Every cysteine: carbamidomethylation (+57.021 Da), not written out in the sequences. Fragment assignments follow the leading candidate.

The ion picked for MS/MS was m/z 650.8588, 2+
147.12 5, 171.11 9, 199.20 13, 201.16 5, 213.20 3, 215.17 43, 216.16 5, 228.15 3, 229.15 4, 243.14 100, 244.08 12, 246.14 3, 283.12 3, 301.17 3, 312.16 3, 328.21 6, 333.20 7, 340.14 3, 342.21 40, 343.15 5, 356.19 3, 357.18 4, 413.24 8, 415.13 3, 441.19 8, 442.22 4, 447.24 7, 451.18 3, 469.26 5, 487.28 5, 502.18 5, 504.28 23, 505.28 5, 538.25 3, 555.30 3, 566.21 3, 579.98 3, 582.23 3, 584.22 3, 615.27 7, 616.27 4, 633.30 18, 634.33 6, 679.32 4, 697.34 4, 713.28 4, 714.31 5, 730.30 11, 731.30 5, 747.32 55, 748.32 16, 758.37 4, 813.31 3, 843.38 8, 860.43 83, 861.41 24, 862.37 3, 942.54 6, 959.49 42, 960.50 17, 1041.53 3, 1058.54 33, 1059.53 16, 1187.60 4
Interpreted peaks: 147.12 -> y(1) +K, 246.14 -> y(2) +V, 333.20 -> y(3) +S, 447.24 -> y(4) +N, 504.28 -> y(5) +G, 633.30 -> y(6) +E, 747.32 -> y(7) +N, 860.43 -> y(8) +L, 959.49 -> y(9) +V, 1058.54 -> y(10) +V, 1187.60 -> y(11) +E, 243.14 -> b(2) +LE, 342.21 -> b(3) +V, 441.19 -> b(4) +V, 228.15 -> y(2)-H2O, 229.15 -> y(2)-NH3, 487.28 -> y(5)-NH3, 615.27 -> y(6)-H2O, 730.30 -> y(7)-NH3, 843.38 -> y(8)-NH3, 942.54 -> y(9)-NH3, 1041.53 -> y(10)-NH3, 215.17 -> a(2), 413.24 -> a(4), 505.28 -> y(5) iso1, 634.33 -> y(6) iso1, 731.30 -> y(7)-NH3 iso1, 748.32 -> y(7) iso1, 861.41 -> y(8) iso1, 960.50 -> y(9) iso1, 1059.53 -> y(10) iso1
Proposed peptides:
- LEVVLNEGNSVK (high, 99%)
Mods: none
Formula: C56H97N15O20
Monoisotopic mass: 1299.7034 Da
Error: -0.3 ppm
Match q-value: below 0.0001
From protein: Ribosome-binding ATPase YchF (ychF, Q116H3)
Precursor neutral mass: 1299.703 Da
Order not shown by the fragments: none

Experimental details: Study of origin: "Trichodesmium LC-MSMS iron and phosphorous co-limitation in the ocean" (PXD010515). Taxon: Trichodesmium erythraeum IMS101. Sample details: strain: IMS101. The proteins were cleaved with trypsin. The data come from Orbitrap Fusion. Fragment masses are of low resolution, good to about 0.5 m/z.